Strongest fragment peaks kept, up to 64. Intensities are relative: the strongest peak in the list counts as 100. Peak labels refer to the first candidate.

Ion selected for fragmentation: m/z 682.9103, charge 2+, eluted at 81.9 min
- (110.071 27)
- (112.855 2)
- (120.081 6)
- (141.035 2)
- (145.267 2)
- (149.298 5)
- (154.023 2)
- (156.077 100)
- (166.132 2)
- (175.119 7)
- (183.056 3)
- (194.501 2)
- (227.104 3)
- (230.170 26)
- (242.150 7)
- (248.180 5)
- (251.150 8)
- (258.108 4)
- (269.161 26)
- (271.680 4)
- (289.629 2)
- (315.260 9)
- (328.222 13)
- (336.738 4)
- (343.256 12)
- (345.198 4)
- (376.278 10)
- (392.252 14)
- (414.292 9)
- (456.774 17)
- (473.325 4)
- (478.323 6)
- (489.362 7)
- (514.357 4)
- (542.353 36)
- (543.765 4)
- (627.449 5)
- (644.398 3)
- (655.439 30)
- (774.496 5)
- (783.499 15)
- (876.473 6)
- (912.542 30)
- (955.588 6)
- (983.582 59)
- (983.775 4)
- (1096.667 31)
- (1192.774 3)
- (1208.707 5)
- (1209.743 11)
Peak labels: [(156.08, "y(1)"), (983.58, "b(7)"), (542.35, "b(3)"), (1096.67, "b(8)"), (912.54, "b(6)"), (655.44, "b(4)"), (110.07, "H immonium"), (269.16, "y(2)"), (230.17, "tag ion"), (783.50, "b(5)"), (343.26, "b(1)"), (1209.74, "b(9)"), (414.29, "b(2)"), (315.26, "a(1)"), (251.15, "y(2)-H2O"), (242.15, "QL internal"), (955.59, "a(7)"), (258.11, "QE internal"), (514.36, "a(3)")]
Top hit: (tmt)-IAQLQEALLH - almost certain, 99%
Modifications: a TMT 6/10/11-plex tag on the N-terminus
Chemical formula: C59[13C]4H106N15[15N]O17
Precursor mass error: +2.5 ppm
Share of listed intensity explained: 74%

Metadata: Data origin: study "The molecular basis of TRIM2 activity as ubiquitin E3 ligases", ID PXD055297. The study covers Homo sapiens and Mus musculus. Recorded for this sample: method: TMT isobaric labelling, high pH reversed-phase fractionation, nanoLC-MS/MS DDA; fraction: fraction 3. Proteolytic enzyme: trypsin. The fragments were produced by HCD.